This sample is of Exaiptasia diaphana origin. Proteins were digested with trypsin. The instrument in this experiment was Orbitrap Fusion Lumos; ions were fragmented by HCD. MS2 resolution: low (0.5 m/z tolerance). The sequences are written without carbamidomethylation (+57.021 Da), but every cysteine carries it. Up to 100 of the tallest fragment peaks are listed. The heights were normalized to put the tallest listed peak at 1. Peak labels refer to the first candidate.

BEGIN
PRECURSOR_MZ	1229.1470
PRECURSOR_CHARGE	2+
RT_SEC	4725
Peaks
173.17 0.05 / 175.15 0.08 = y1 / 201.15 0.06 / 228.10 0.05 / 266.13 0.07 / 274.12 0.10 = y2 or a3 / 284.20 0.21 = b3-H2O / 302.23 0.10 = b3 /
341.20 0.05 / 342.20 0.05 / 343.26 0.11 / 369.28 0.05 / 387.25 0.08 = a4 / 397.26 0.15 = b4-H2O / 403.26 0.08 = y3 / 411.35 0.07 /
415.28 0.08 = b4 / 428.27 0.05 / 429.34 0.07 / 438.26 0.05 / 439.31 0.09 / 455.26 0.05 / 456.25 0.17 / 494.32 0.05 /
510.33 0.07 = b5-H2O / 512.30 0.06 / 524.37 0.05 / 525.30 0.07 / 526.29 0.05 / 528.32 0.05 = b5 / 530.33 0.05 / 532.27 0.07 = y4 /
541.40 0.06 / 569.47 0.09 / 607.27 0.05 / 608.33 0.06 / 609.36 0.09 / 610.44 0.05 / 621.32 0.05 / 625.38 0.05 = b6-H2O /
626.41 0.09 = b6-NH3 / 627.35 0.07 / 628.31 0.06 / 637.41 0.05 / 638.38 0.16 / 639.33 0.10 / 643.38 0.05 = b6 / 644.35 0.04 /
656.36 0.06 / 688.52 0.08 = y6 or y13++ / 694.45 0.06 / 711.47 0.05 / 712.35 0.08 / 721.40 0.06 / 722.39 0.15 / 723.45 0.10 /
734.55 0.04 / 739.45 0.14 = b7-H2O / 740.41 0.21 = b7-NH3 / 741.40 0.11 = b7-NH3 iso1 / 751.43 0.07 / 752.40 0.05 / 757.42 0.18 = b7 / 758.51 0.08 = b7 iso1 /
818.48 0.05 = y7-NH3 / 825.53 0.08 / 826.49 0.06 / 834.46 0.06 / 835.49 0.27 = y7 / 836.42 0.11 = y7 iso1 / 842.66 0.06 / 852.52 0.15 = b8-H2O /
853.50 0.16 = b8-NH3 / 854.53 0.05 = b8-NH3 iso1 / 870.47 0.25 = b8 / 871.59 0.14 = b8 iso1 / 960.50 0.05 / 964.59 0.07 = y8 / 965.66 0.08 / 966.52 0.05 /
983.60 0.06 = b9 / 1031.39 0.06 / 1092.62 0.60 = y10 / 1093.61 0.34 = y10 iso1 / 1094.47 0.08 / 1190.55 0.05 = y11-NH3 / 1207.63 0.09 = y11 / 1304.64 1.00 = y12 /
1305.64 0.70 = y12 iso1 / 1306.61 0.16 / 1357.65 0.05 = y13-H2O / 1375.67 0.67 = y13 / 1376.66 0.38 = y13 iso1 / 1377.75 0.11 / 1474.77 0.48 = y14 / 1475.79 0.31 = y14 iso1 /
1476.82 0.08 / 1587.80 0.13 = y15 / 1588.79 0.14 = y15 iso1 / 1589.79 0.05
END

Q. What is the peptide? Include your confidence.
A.
1. ITSILDNLIVAPDGAEFGVEEVR	firm